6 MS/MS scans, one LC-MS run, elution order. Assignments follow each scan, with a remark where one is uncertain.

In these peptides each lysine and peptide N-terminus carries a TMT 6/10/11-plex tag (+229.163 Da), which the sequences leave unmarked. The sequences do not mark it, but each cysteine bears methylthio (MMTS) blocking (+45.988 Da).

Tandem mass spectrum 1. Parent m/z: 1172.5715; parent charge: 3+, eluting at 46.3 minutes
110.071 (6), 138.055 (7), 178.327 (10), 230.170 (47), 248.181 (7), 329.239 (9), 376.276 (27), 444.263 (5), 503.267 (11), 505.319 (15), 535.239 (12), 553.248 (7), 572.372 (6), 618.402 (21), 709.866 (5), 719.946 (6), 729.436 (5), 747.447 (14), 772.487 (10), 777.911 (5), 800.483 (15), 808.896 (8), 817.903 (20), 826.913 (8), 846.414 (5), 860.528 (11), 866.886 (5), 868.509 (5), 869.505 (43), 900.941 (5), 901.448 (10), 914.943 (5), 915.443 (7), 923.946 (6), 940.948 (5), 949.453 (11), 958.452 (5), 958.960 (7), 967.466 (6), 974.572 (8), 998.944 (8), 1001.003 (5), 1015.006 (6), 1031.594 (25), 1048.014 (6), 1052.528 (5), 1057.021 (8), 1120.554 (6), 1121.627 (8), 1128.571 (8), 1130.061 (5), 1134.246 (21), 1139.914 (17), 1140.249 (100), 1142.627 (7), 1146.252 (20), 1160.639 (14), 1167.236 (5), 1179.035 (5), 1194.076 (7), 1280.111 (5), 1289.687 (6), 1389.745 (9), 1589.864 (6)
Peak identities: 110.071 [imm H] | 230.170 [intact tag] | 329.239 [b1] | 376.276 [y1] | 505.319 [y2] | 572.372 [b3] | 618.402 [y3] | 709.866 [b11-H3PO4^2] | 729.436 [y4-H2O] | 747.447 [y4] | 772.487 [a5] | 800.483 [b5] | 817.903 [b13-H3PO4^2] | 846.414 [b14-H3PO4^2] | 860.528 [y5] | 866.886 [b13^2] | 869.505 [b6-H3PO4] | 914.943 [b15-H3PO4^2] | 915.443 [b15-H3PO4^2 iso1] | 958.452 [b16-H3PO4^2] | 958.960 [b16-H3PO4^2 iso1] | 974.572 [y6] | 1015.006 [b17-H3PO4^2] | 1031.594 [y7] | 1120.554 [y18-H2O^2] | 1139.914 [prec-H3PO4^3] | 1142.627 [y8-H2O] | 1160.639 [y8] | 1194.076 [b20-H3PO4^2] | 1289.687 [b10-H3PO4] | 1389.745 [y10] | 1589.864 [y12]
Assignment: VSRVES[+79.9663]PHGEETDGHSLTQEGNLELEK (0.90); else VSRVESPHGEET[+79.9663]DGHSLTQEGNLELEK (0.05)

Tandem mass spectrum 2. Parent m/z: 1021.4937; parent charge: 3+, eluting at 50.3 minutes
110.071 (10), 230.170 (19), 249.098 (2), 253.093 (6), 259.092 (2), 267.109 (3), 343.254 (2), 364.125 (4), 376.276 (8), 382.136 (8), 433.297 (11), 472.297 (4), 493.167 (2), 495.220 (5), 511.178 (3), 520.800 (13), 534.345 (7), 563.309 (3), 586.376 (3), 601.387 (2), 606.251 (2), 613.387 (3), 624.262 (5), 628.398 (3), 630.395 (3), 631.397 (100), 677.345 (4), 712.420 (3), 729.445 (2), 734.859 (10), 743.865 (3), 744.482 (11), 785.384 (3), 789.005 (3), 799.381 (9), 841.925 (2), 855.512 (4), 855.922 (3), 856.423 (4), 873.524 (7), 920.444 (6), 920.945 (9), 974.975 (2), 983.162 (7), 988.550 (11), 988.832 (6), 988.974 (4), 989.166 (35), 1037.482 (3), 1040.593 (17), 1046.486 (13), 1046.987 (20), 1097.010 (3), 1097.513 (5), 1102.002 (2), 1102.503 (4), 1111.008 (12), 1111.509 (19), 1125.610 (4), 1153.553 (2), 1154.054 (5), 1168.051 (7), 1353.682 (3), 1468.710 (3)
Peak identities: 110.071 [imm H] | 230.170 [intact tag] | 249.098 [internal EH-H2O] | 253.093 [internal HD] | 267.109 [internal EH] | 343.254 [b1] | 364.125 [internal EHD-H2O] | 376.276 [y1] | 382.136 [internal EHD] | 433.297 [y2] | 472.297 [b2] | 495.220 [internal IEHD] | 511.178 [internal EHDE] | 520.800 [b7^2] | 534.345 [y3] | 563.309 [y8^2] | 613.387 [y4-H2O] | 628.398 [b3] | 631.397 [y4] | 677.345 [b10-H3PO4^2] | 712.420 [b4-NH3] | 729.445 [b4] | 734.859 [b11-H3PO4^2] | 744.482 [y5] | 799.381 [b12-H3PO4^2] | 855.512 [y6-H2O] | 855.922 [b13-H3PO4^2] | 856.423 [b13-H3PO4^2 iso1] | 873.524 [y6] | 920.444 [b14-H3PO4^2] | 920.945 [b14-H3PO4^2 iso1] | 988.550 [y7] | 988.832 [prec-H3PO4^3] | 988.974 [b15-H3PO4^2] | 1040.593 [b7] | 1046.486 [b16-H3PO4^2] | 1046.987 [b16-H3PO4^2 iso1] | 1111.008 [b17-H3PO4^2] | 1111.509 [b17-H3PO4^2 iso1] | 1125.610 [y8] | 1353.682 [b10-H3PO4] | 1468.710 [b11-H3PO4]
Assignment: LERTPVDES[+79.9663]DDEIEHDEIPTGK (0.99)

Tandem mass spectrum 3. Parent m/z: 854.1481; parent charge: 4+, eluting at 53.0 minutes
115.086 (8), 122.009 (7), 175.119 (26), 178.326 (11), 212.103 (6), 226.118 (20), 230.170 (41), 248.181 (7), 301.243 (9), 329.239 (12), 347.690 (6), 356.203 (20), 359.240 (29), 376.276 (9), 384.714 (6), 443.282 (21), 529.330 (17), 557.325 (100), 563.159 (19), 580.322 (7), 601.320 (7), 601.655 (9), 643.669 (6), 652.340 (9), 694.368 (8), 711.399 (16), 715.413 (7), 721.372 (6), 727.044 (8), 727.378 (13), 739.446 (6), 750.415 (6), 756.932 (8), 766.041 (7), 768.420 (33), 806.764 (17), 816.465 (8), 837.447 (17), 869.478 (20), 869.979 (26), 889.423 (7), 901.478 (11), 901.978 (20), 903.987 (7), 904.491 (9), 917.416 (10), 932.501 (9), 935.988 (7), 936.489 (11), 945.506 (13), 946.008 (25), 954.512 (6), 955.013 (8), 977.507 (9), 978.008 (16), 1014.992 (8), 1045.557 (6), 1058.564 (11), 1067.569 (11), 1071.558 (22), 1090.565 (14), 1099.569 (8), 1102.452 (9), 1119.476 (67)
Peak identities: 175.119 [y1] | 212.103 [internal NP] | 226.118 [internal PQ] | 230.170 [intact tag] | 301.243 [a1] | 329.239 [b1] | 359.240 [y3] | 443.282 [b2] | 529.330 [a3] | 557.325 [b3] | 563.159 [internal PGGCSD] | 601.320 [y13^3] | 601.655 [y13^3 iso1] | 694.368 [b5-NH3] | 711.399 [b5] | 750.415 [y6] | 768.420 [b6] | 837.447 [y7] | 869.478 [y13-CH4SO^2] | 869.979 [y13-CH4SO^2 iso1] | 889.423 [a7] | 901.478 [y13^2] | 901.978 [y13^2 iso1] | 917.416 [b7] | 935.988 [y14-H3PO4^2] | 936.489 [y14-H3PO4^2 iso1] | 1071.558 [y9] | 1102.452 [b9-NH3] | 1119.476 [b9]
Assignment: VNNPGGCSDPQTS[+79.9663]PEM[+15.9949]KPHSYLDAIR (0.98)

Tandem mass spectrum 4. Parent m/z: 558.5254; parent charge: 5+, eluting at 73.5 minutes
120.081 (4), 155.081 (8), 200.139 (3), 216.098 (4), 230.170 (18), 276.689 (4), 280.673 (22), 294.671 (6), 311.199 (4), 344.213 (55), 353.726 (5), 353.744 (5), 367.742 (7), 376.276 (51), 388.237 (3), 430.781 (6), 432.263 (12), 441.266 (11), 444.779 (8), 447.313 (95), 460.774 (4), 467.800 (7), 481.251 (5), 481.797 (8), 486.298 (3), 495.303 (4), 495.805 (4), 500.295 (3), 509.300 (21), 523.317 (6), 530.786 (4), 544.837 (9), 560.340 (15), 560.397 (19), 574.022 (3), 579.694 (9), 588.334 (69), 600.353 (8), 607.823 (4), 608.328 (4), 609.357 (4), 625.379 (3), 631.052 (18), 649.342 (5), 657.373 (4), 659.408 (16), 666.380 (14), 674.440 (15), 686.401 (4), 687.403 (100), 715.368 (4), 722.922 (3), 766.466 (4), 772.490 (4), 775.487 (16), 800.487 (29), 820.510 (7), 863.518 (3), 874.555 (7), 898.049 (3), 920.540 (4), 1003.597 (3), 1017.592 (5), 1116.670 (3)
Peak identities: 120.081 [imm F] | 155.081 [internal PG] | 216.098 [internal TN] | 230.170 [intact tag] | 344.213 [b1] | 376.276 [y1] | 441.266 [b2] | 447.313 [y2] | 560.340 [a3] | 560.397 [y3] | 588.334 [b3] | 659.408 [a4] | 674.440 [y4] | 687.403 [b4] | 772.490 [a5] | 775.487 [y5] | 800.487 [b5] | 820.510 [y11-H3PO4^2] | 874.555 [y6] | 1003.597 [y7]
Assignment: NPFVLPGPPKS[+79.9663]LEVTNIAK (0.99)

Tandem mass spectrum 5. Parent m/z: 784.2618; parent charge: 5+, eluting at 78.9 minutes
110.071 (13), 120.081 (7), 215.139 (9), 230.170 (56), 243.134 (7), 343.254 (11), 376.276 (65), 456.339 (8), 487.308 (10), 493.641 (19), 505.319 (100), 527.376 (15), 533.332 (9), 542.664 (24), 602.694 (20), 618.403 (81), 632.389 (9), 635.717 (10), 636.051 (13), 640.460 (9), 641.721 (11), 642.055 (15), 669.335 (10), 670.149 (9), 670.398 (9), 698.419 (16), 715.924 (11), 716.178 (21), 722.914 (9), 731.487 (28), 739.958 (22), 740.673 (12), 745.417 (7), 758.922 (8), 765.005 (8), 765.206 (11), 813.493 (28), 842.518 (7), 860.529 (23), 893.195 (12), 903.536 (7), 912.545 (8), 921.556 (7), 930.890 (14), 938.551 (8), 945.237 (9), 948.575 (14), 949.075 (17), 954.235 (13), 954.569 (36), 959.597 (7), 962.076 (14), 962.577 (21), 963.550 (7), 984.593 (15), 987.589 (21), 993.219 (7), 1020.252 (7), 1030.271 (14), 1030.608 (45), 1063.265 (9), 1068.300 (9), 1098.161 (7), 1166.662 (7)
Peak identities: 110.071 [imm H] | 120.081 [imm F] | 215.139 [internal EL-CO] | 230.170 [intact tag] | 243.134 [internal EL] | 343.254 [b1] | 376.276 [y1] | 456.339 [b2] | 487.308 [y2-H2O] | 493.641 [b9^3] | 505.319 [y2] | 527.376 [b3] | 542.664 [b10^3] | 618.403 [y3] | 640.460 [b4] | 641.721 [b13^3] | 642.055 [b13^3 iso1] | 731.487 [y4] | 739.958 [b9^2] | 813.493 [b10^2] | 842.518 [y5-H2O] | 860.529 [y5] | 903.536 [b12-H2O^2] | 912.545 [b12^2] | 949.075 [y13-H3PO4^2] | 959.597 [y6] | 962.076 [b13^2] | 962.577 [b13^2 iso1] | 984.593 [b7]
Assignment: LLALSQEHKFPTVPTKS[+79.9663]ELAVEILEK (0.65); else LLALSQEHKFPTVPT[+79.9663]KSELAVEILEK (0.30)

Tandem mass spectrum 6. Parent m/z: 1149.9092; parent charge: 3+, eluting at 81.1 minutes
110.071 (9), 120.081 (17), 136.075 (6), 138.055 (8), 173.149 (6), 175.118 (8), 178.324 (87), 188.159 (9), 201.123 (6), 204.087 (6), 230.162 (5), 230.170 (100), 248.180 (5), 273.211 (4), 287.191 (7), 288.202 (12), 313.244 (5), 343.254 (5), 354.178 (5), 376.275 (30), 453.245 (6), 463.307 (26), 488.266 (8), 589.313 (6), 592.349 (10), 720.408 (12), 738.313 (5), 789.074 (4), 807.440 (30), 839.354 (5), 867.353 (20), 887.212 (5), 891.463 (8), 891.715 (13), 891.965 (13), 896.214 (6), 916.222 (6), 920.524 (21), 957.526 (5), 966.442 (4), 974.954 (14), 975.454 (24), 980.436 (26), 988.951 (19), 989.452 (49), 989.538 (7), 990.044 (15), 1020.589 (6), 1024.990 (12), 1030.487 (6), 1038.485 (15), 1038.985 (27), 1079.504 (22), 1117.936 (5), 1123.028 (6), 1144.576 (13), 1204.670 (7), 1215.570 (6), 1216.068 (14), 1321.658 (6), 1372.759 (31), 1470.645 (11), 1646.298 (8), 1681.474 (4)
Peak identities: 120.081 [imm F] | 230.170 [intact tag] | 287.191 [b1] | 354.178 [internal PAAN] | 376.275 [y1] | 453.245 [internal PAANV] | 463.307 [y2] | 488.266 [b3] | 589.313 [b4] | 592.349 [y3] | 720.408 [y4] | 738.313 [b5] | 807.440 [y5] | 839.354 [a6] | 867.353 [b6] | 920.524 [y6] | 980.436 [b7] | 988.951 [b13^2] | 989.538 [y14^2] | 990.044 [y14^2 iso1] | 1038.485 [b14^2] | 1038.985 [b14^2 iso1] | 1079.504 [b8] | 1204.670 [y9] | 1372.759 [y11] | 1470.645 [b11]
Assignment: GSNTCELVFEDCKVPAANVLSQESK (0.99)

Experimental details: The analysed material came from Mus musculus. Conditions of this sample: strain: C57BL/6J; material: quadriceps muscle; extract: TiO2 phosphopeptide enrichment (acetyl-lysine flow-through); sex: male; mixed groups: young, aged, aged + Corylin, pooled reference. Proteolysis was carried out with trypsin. Acquired on Orbitrap Fusion Lumos.